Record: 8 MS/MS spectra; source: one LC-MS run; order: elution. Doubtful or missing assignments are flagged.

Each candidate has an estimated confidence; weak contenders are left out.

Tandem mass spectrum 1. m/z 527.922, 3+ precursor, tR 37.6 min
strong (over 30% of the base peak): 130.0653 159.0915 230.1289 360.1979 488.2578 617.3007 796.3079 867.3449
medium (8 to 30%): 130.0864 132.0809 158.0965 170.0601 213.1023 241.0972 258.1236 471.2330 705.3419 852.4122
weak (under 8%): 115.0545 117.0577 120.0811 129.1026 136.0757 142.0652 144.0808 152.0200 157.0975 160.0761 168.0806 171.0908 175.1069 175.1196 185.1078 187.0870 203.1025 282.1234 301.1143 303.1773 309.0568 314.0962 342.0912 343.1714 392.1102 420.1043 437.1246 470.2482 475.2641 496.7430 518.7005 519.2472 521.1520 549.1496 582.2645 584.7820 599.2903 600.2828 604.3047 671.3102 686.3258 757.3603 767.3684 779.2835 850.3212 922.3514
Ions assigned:
175.1196 → y1 +R
475.2641 → y4 +DGK
604.3047 → y5 +E
767.3684 → y6 +Y
584.7820 → y11^2+
301.1143 → b3 +N[Deamidated]GQ
496.7430 → y9-H2O^2+
136.0757 → imm(Y)
Leading candidate: N[Deamidated]GQITGSGVYEDGKR
ID confidence: 40%

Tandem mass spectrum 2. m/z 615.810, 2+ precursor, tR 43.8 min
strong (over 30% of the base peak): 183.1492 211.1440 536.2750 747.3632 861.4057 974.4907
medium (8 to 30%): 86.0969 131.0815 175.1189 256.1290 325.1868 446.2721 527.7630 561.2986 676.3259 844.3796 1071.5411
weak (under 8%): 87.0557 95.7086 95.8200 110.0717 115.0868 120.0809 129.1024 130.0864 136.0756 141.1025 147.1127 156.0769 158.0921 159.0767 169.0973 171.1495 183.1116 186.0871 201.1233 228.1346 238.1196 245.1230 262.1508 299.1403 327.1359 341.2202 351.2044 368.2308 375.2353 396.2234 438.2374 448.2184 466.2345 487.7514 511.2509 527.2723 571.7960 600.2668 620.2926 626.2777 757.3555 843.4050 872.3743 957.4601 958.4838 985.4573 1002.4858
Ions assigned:
175.1189 → y1 +R
262.1508 → y2 +S
375.2353 → y3 +I
446.2721 → y4 +A
561.2986 → y5 +D
676.3259 → y6 +D
747.3632 → y7 +A
861.4057 → y8 +N
974.4907 → y9 +L
487.7514 → y9^2+
1071.5411 → y10 +P
536.2750 → y10^2+
571.7960 → y11^2+ +A
159.0767 → b2 +SA
256.1290 → b3 +P
158.0921 → y1-NH3
245.1230 → y2-NH3
844.3796 → y8-NH3
957.4601 → y9-NH3
527.2723 → y10-H2O^2+
527.7630 → y10-NH3^2+
238.1196 → b3-H2O
351.2044 → b4-H2O
466.2345 → b5-NH3
131.0815 → a2
228.1346 → a3
141.1025 → internal AP-CO
169.0973 → internal AP
183.1116 → internal IS-H2O
183.1492 → internal PL-CO
186.0871 → internal NA
201.1233 → internal IS
211.1440 → internal PL
325.1868 → internal PLN
396.2234 → internal APLN
511.2509 → internal PLNAD
626.2777 → internal PLNADD
86.0969 → imm(L/I)
87.0557 → imm(N)
Leading candidate: SAPLNADDAISR with an M+1 precursor
ID confidence: 99%

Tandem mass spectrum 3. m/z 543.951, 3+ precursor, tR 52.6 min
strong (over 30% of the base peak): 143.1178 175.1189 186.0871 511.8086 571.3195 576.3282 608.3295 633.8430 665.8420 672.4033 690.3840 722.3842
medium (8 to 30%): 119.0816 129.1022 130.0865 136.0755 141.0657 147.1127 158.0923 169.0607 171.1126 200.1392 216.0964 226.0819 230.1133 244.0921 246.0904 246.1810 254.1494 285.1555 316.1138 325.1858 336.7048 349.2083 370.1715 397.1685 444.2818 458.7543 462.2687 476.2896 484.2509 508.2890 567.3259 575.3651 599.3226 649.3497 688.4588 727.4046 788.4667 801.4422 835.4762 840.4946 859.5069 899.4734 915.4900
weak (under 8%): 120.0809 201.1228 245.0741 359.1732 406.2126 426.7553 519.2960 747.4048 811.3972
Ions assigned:
175.1189 → y1 +R
458.7543 → y7^2+
508.2890 → y8^2+ +V
608.3295 → y10^2+ +EA
665.8420 → y11^2+ +D
722.3842 → y12^2+ +L
186.0871 → b2 +AN
484.2509 → y4-CH4SO
899.4734 → y7-NH3
426.7553 → y7-CH4SO^2+
476.2896 → y8-CH4SO^2+
576.3282 → y10-CH4SO^2+
599.3226 → y10-H2O^2+
633.8430 → y11-CH4SO^2+
690.3840 → y12-CH4SO^2+
169.0607 → b2-NH3
397.1685 → b4-NH3
158.0923 → a2
316.1138 → internal DEA
Leading candidate: ANLDEAVVLRPM[Oxidation]ER with an M+1 precursor
ID confidence: 85%

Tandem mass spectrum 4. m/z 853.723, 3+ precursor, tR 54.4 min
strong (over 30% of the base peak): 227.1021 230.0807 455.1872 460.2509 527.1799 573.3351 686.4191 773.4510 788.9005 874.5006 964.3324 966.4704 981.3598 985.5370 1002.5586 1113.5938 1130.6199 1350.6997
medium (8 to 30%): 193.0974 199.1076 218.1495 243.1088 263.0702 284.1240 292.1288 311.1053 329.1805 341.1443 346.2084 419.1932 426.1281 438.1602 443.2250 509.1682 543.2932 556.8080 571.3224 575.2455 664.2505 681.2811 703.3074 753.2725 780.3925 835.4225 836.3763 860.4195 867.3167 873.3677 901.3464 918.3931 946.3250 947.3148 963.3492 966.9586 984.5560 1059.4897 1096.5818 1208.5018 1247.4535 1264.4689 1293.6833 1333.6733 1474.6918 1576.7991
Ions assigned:
218.1495 → y2 +AK
346.2084 → y3 +Q
460.2509 → y4 +N
573.3351 → y5 +L
686.4191 → y6 +L
773.4510 → y7 +S
874.5006 → y8 +T
1002.5586 → y9 +Q
1130.6199 → y10 +Q
1293.6833 → y11 +Y
1350.6997 → y12 +G
1576.7991 → y14 +PE
788.9005 → y14^2+
311.1053 → b2 +YM[Oxidation]
426.1281 → b3 +D
527.1799 → b4 +T
753.2725 → b6 +PE
867.3167 → b7 +N
981.3598 → b8 +N
1264.4689 → b11 +PEG
329.1805 → y3-NH3
443.2250 → y4-NH3
985.5370 → y9-NH3
1113.5938 → y10-NH3
556.8080 → y10-H2O^2+
1333.6733 → y12-NH3
780.3925 → y14-NH3^2+
509.1682 → b4-H2O
963.3492 → b8-H2O
964.3324 → b8-NH3
1247.4535 → b11-NH3
199.1076 → internal TP
227.1021 → internal PE
243.1088 → internal NQ
263.0702 → internal M[Oxidation]D
284.1240 → internal PEG
292.1288 → internal YQ
341.1443 → internal PEN
455.1872 → internal PENN
575.2455 → internal PEGYQ
681.2811 → internal PENNPE
703.3074 → internal PEGYQQ
Leading candidate: YM[Oxidation]DTPENNPEGYQQTSLLNQAK with an M+2 precursor
ID confidence: 99%

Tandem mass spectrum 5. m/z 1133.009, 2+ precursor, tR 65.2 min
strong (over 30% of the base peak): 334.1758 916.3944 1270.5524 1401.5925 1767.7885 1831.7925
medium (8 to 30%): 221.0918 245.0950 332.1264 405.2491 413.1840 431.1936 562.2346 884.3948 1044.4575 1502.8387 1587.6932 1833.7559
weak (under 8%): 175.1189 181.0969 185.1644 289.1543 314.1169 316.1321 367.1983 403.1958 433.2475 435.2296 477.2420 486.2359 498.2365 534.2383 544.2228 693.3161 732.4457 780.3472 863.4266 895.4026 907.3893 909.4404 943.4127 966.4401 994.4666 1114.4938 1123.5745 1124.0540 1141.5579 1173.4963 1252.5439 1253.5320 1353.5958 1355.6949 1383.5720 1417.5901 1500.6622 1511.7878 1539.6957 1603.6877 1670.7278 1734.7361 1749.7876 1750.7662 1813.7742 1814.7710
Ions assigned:
175.1189 → y1 +R
477.2420 → y4 +NTS
693.3161 → y6 +SE
780.3472 → y7 +S
943.4127 → y8 +Y
1044.4575 → y9 +T
1173.4963 → y10 +E
1270.5524 → y11 +P
1401.5925 → y12 +M
1500.6622 → y13 +V
1587.6932 → y14 +S
1734.7361 → y15 +M[Oxidation]
1831.7925 → y16 +P
916.3944 → y16^2+
221.0918 → b2 +YG
334.1758 → b3 +L
433.2475 → b4 +V
863.4266 → b8
994.4666 → b9 +M
1252.5439 → y11-H2O
1253.5320 → y11-NH3
1383.5720 → y12-H2O
1670.7278 → y15-CH4SO
1767.7885 → y16-CH4SO
1813.7742 → y16-H2O
1814.7710 → y16-NH3
884.3948 → y16-CH4SO^2+
907.3893 → y16-H2O^2+
405.2491 → a4
245.0950 → internal PM[Oxidation]
314.1169 → internal PM[Oxidation]S-H2O
332.1264 → internal PM[Oxidation]S
431.1936 → internal VPM[Oxidation]S
562.2346 → internal PM[Oxidation]SVM
Leading candidate: YGLVPM[Oxidation]SVMPETYSSENTSR with an M+1 precursor
ID confidence: 99%

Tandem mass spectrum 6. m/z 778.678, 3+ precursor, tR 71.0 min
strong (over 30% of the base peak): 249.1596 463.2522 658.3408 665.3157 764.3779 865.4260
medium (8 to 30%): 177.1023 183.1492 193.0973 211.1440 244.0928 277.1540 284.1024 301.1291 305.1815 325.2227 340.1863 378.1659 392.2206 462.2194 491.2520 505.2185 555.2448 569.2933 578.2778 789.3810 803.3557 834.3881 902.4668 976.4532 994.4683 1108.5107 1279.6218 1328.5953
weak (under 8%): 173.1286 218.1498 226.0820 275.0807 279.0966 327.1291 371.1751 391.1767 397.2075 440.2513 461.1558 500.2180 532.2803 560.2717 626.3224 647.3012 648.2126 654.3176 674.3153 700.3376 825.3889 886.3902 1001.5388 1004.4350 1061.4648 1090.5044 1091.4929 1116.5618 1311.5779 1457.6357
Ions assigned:
218.1498 → y2 +AK
305.1815 → y3 +S
463.2522 → y5 +AS
578.2778 → y6 +D
665.3157 → y7 +S
764.3779 → y8 +V
865.4260 → y9 +T
994.4683 → y10 +E
1108.5107 → y11 +N
1328.5953 → y13 +GY
1457.6357 → y14 +E
834.3881 → y16^2+ +PL
391.1767 → b3 +GFW
505.2185 → b4 +N
1004.4350 → b8
560.2717 → y6-H2O
647.3012 → y7-H2O
976.4532 → y10-H2O
1090.5044 → y11-H2O
1091.4929 → y11-NH3
1311.5779 → y13-NH3
825.3889 → y16-H2O^2+
177.1023 → a2
183.1492 → internal PL-CO
211.1440 → internal PL
226.0820 → internal NE-H2O
244.0928 → internal NE
275.0807 → internal NC[Carbamidomethyl]
301.1291 → internal WN
340.1863 → internal PLE
371.1751 → internal C[Carbamidomethyl]PL
397.2075 → internal PLEG
500.2180 → internal C[Carbamidomethyl]PLE
674.3153 → internal PLEGYN
Leading candidate: GFWNC[Carbamidomethyl]PLEGYNETVSDASSAK with an M+2 precursor
ID confidence: 99%

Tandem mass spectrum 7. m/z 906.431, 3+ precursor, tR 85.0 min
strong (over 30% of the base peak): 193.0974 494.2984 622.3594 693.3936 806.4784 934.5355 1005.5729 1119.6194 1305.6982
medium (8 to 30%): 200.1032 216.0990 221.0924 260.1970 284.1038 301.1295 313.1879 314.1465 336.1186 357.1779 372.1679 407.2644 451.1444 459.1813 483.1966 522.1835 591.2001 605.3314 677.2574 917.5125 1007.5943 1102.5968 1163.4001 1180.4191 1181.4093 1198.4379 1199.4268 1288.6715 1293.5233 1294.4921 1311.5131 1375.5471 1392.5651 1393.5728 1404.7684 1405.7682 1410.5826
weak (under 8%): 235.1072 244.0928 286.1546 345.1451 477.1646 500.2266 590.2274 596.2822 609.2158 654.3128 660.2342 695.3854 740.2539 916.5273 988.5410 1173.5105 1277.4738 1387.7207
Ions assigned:
260.1970 → y2 +LK
407.2644 → y3 +F
494.2984 → y4 +S
622.3594 → y5 +Q
693.3936 → y6 +A
806.4784 → y7 +L
934.5355 → y8 +Q
1005.5729 → y9 +A
1119.6194 → y10 +N
1305.6982 → y11 +W
1404.7684 → y12 +V
221.0924 → b2 +GY
336.1186 → b3 +D
451.1444 → b4 +D
522.1835 → b5 +A
609.2158 → b6 +S
740.2539 → b7 +M
1198.4379 → b11
1311.5131 → b12 +L
1410.5826 → b13 +V
605.3314 → y5-NH3
916.5273 → y8-H2O
917.5125 → y8-NH3
988.5410 → y9-NH3
1102.5968 → y10-NH3
1288.6715 → y11-NH3
591.2001 → b6-H2O
1180.4191 → b11-H2O
1181.4093 → b11-NH3
1294.4921 → b12-NH3
1392.5651 → b13-H2O
1393.5728 → b13-NH3
193.0974 → a2
200.1032 → internal AQ
216.0990 → internal NT
235.1072 → internal SF
244.0928 → internal NE
286.1546 → internal VW
301.1295 → internal WN
313.1879 → internal AQL
314.1465 → internal NAQ
357.1779 → internal NEL
372.1679 → internal WNA
459.1813 → internal NTNE
500.2266 → internal WNAQ
1405.7682 → y12 iso1
Leading candidate: GYDDASMNTNELVWNAQLAQSFLK with an M+2 precursor
ID confidence: 99%

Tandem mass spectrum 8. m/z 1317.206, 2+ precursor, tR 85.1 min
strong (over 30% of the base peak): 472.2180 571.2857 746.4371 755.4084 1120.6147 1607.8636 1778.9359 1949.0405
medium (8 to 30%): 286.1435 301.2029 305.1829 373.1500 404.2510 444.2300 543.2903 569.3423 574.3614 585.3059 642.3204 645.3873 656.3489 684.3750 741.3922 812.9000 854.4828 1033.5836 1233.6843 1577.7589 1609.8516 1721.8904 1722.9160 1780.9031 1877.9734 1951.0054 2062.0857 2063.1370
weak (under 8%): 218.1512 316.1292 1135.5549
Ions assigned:
218.1512 → y2 +AK
305.1829 → y3 +S
404.2510 → y4 +V
574.3614 → y6 +GI
645.3873 → y7 +A
746.4371 → y8 +T
1033.5836 → y11 +STV
1120.6147 → y12 +S
1233.6843 → y13 +L
1607.8636 → y16 +PYN
1721.8904 → y17 +N
1778.9359 → y18 +G
1877.9734 → y19 +V
1949.0405 → y20 +A
2062.0857 → y21 +I
286.1435 → b3 +VGE
472.2180 → b4 +W
571.2857 → b5 +V
684.3750 → b6 +I
755.4084 → b7 +A
854.4828 → b8 +V
543.2903 → a5
316.1292 → internal EW
373.1500 → internal GEW
Leading candidate: VGEWVIAVGNPYNLSSTVTAGIVSAK with an M+1 precursor
ID confidence: 99%

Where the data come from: Organism of origin: Segatella baroniae B14. Conditions of this sample: strain: B14; material: cells; medium: M2-B. Digestion: trypsin. Acquired on Q Exactive HF with HCD.